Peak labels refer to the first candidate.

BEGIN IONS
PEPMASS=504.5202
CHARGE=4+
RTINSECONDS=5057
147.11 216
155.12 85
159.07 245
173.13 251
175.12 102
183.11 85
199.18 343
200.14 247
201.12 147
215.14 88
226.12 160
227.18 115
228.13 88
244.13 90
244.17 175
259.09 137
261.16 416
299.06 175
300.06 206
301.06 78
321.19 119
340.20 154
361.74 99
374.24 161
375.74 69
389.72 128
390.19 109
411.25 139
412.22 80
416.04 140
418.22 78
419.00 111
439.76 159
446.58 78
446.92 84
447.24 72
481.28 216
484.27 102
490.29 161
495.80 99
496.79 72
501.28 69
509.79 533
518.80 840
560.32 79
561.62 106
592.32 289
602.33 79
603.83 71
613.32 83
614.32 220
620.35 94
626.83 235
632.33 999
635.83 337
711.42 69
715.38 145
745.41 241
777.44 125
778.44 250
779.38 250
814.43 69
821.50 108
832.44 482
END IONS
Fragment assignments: 147.11 (y1), 261.16 (y2), 374.24 (y3), 632.33 (y5), 745.41 (y6), 832.44 (y7), 375.74 (b7++), 821.50 (b8), 411.25 (b8++), 439.76 (b9++), 490.29 (b10++), 518.80 (b11++), 592.32 (b12++), 635.83 (b13++), 244.13 (y2-NH3), 614.32 (y5-H2O), 814.43 (y7-H2O), 620.35 (b6-NH3), 481.28 (b10-H2O++), 509.79 (b11-H2O++), 626.83 (b13-H2O++), 173.13 (int. SI-CO), 183.11 (int. SI-H2O), 200.14 (int. IN-CO), 201.12 (int. SI), 228.13 (int. IN), 259.09 (int. EE)
Interpretation: KPRPASIAGTGM[+15.9949]SLEEINK
Estimated confidence: almost certain, 99%
Modifications: oxidation on M12
Formula: C85H147N25O29S
Calculated mass: 2014.0517 Da
Explained intensity: 60%
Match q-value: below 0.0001
Order taken from the database: K1-I7

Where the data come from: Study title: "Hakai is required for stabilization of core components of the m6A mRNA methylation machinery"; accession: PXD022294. organism=Drosophila melanogaster. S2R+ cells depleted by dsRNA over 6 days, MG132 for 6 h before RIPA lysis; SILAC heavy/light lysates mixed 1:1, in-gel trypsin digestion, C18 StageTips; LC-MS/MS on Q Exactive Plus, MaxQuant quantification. Sample details: strain: S2R+; material: cells; genotype: control knockdown (lacZ dsRNA). Digestion was done with trypsin. Instrument: Q Exactive Plus (fragmentation by HCD).